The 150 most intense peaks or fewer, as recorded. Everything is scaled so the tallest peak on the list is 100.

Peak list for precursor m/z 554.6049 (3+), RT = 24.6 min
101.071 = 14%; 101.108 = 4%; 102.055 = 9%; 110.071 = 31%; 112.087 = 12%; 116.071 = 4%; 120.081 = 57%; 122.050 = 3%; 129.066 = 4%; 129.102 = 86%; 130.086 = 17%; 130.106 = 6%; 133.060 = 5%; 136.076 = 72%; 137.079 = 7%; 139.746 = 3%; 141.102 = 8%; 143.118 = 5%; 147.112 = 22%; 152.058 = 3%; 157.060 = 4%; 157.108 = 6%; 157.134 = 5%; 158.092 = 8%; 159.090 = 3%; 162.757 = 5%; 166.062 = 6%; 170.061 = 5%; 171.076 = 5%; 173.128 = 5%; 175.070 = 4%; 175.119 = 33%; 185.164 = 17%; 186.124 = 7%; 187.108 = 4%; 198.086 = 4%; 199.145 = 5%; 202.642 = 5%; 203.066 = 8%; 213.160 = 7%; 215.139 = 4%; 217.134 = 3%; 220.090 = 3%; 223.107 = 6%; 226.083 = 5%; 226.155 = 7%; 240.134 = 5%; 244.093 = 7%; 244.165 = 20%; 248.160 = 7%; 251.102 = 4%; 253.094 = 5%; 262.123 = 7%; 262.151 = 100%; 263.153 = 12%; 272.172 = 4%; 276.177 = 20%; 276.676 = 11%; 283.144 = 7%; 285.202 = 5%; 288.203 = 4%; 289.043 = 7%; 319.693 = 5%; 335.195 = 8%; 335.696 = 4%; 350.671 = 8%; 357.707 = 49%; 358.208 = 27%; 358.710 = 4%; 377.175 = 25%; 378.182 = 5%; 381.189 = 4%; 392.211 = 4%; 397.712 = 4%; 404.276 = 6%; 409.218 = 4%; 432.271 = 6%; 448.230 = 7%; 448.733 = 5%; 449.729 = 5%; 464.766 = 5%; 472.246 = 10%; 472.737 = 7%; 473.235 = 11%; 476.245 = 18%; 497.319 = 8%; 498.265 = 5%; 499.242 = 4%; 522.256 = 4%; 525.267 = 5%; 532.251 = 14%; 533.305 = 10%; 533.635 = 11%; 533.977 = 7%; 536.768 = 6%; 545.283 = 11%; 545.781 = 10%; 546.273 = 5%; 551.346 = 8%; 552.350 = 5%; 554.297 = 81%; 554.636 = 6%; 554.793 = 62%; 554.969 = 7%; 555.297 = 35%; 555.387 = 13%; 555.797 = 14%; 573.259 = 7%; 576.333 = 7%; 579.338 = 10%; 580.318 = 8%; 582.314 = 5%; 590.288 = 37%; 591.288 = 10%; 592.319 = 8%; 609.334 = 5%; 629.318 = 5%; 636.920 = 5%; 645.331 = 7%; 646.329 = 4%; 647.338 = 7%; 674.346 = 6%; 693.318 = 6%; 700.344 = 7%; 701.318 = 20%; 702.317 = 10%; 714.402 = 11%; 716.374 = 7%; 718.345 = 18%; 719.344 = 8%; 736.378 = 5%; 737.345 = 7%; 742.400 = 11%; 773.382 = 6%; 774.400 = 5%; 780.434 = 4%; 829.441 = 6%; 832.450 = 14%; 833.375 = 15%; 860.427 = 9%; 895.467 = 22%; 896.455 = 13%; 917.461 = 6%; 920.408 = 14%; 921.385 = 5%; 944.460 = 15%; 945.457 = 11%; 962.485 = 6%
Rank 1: RKFFYSDQNVDSR (confident)
Mods: none
Error: -1.7 ppm
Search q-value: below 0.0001
Neutral mass: 1660.793 Da
Peak labels: 175.119 -> y1, 262.151 -> y2, 377.175 -> y3, 476.245 -> y4, 590.288 -> y5, 718.345 -> y6, 833.375 -> y7, 920.408 -> y8, 285.202 -> b2, 432.271 -> b3, 579.338 -> b4, 742.400 -> b5, 829.441 -> b6, 944.460 -> b7, 472.737 -> b7 2+, 536.768 -> b8 2+, 157.108 -> y1-H2O, 158.092 -> y1-NH3, 573.259 -> y5-NH3, 700.344 -> y6-H2O, 701.318 -> y6-NH3, 350.671 -> y6-H2O 2+, 404.276 -> a3, 551.346 -> a4, 175.070 -> int SD-CO, 203.066 -> int SD, 223.107 -> int YS-CO, 244.093 -> int DQ, 251.102 -> int YS, 101.071 -> immonium Q, 101.108 -> immonium K, 112.087 -> immonium R-NH3, 120.081 -> immonium F, 136.076 -> immonium Y, 137.079 -> immonium Y 13C, 263.153 -> y2 13C, 378.182 -> y3 13C, 552.350 -> a4 13C, 591.288 -> y5 13C, 702.317 -> y6-NH3 13C, 719.344 -> y6 13C, 945.457 -> b7 13C

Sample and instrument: organism=Homo sapiens. The study examines PRMT5, a symmetric arginine dimethyltransferase, and its interacting nuclear and mitochondrial proteins in human cells, and evaluates arginine methylation of these partners. Sample conditions: treatment: untreated. The proteins underwent trypsin digestion. Spectra were recorded on Orbitrap Exploris 240 using HCD fragmentation.